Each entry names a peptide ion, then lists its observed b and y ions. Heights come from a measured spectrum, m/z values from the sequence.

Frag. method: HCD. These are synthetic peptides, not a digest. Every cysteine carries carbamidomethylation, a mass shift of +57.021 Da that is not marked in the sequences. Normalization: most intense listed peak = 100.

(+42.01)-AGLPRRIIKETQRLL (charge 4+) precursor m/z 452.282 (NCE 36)
132.102; 7 = y(1)
171.076; 2 = b(2)
245.186; 3 = y(2)
284.160; 3 = b(3)
347.211; 6 = b(6)^2+
392.912; 9 = b(10)^3+
401.287; 16 = y(3)
403.753; 3 = b(7)^2+
426.594; 2 = b(11)^3+
444.269; 2 = y(7)^2+
460.295; 5 = b(8)^2+
508.323; 10 = y(12)^3+
521.314; 28 = b(13)^3+
524.343; 38 = b(9)^2+
529.346; 30 = y(4)
546.018; 3 = y(13)^3+
557.353; 2 = y(9)^2+
559.009; 19 = b(14)^3+
565.025; 100 = y(14)^3+
588.864; 7 = b(10)^2+
630.393; 28 = y(5)
703.417; 4 = b(12)^2+
759.436; 10 = y(6)
887.531; 3 = y(7)

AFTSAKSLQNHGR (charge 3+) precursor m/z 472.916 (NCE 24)
219.113; 14 = b(2)
232.140; 1 = y(2)
320.160; 3 = b(3)
369.199; 2 = y(3)
406.212; 1 = y(7)^2+
470.260; 5 = y(8)^2+
483.242; 4 = y(4)
505.778; 7 = y(9)^2+
549.294; 24 = y(10)^2+
599.818; 100 = y(11)^2+
611.301; 2 = y(5)
673.352; 7 = y(12)^2+
724.385; 1 = y(6)
811.417; 4 = y(7)

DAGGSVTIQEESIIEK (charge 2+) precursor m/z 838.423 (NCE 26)
147.113; 7 = y(1)
187.071; 5 = b(2)
244.093; 5 = b(3)
276.155; 13 = y(2)
301.114; 13 = b(4)
388.146; 19 = b(5)
389.239; 20 = y(3)
487.215; 13 = b(6)
502.324; 5 = y(4)
544.795; 2 = y(9)^2+
588.262; 13 = b(7)
589.356; 11 = y(5)
595.319; 1 = y(10)^2+
644.853; 2 = y(11)^2+
701.346; 5 = b(8)
718.398; 12 = y(6)
745.391; 6 = y(14)^2+
829.405; 20 = b(9)
847.441; 26 = y(7)
975.499; 69 = y(8)
1087.490; 2 = b(11)
1088.583; 42 = y(9)
1189.631; 100 = y(10)
1288.699; 20 = y(11)
1375.731; 7 = y(12)
1432.753; 2 = y(13)
1489.774; 2 = y(14)

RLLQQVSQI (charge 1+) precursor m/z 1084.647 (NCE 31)
270.192; 15 = b(2)
383.277; 39 = b(3)
511.335; 55 = b(4)
639.394; 45 = b(5)
738.462; 34 = b(6)
825.494; 46 = b(7)
953.553; 100 = b(8)

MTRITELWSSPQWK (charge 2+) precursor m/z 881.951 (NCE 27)
147.113; 20 = y(1)
333.192; 60 = y(2)
558.303; 80 = y(4)
732.371; 60 = b(6)
845.455; 40 = b(7)
1031.534; 60 = b(8)
1118.566; 20 = b(9)
1205.598; 100 = b(10)
1430.710; 100 = b(12)

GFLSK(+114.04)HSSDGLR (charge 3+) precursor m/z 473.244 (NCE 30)
175.119; 6 = y(1)
205.097; 25 = b(2)
318.181; 3 = b(3)
345.224; 23 = y(3)
386.191; 18 = y(7)^2+
405.213; 10 = b(4)
460.251; 4 = y(4)
507.260; 23 = y(8)^2+
547.283; 12 = y(5)
550.776; 92 = y(9)^2+
607.318; 100 = y(10)^2+
634.315; 32 = y(6)
680.852; 3 = y(11)^2+
771.374; 38 = y(7)
1013.512; 2 = y(8)

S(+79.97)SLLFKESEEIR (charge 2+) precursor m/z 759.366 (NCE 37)
175.119; 20 = y(1)
288.203; 42 = y(2)
368.122; 1 = b(3)
417.246; 10 = y(3)
445.733; 12 = y(7)^2+
519.267; 13 = y(8)^2+
546.288; 6 = y(4)
575.809; 4 = y(9)^2+
632.351; 1 = y(10)^2+
633.320; 46 = y(5)
762.363; 90 = y(6)
890.458; 86 = y(7)
1037.526; 100 = y(8)
1150.610; 28 = y(9)

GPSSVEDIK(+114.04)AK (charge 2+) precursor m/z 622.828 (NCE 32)
147.113; 6 = y(1)
155.081; 33 = b(2)
218.150; 12 = y(2)
242.114; 23 = b(3)
329.146; 8 = b(4)
428.214; 4 = b(5)
458.759; 1 = y(7)^2+
460.288; 37 = y(3)
557.257; 1 = b(6)
573.372; 27 = y(4)
594.317; 14 = y(10)^2+
672.284; 2 = b(7)
688.399; 34 = y(5)
785.368; 3 = b(8)
817.441; 100 = y(6)
916.510; 47 = y(7)
1003.542; 52 = y(8)
1027.505; 2 = b(9)
1090.574; 62 = y(9)
1098.543; 2 = b(10)

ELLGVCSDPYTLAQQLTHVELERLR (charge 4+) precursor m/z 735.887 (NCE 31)
175.119; 26 = y(1)
243.134; 48 = b(2)
356.218; 5 = b(3)
413.239; 7 = b(4)
576.828; 7 = y(9)^2+
633.370; 14 = y(10)^2+
672.339; 12 = b(6)
689.716; 31 = y(17)^3+
697.399; 14 = y(11)^2+
728.059; 7 = y(18)^3+
761.428; 36 = y(12)^2+
796.947; 60 = y(13)^2+
810.413; 10 = y(20)^3+
843.436; 5 = y(21)^3+
853.489; 38 = y(14)^2+
904.013; 45 = y(15)^2+
985.545; 24 = y(16)^2+
1034.071; 100 = y(17)^2+
1091.584; 26 = y(18)^2+
1135.100; 19 = y(19)^2+
1215.116; 12 = y(20)^2+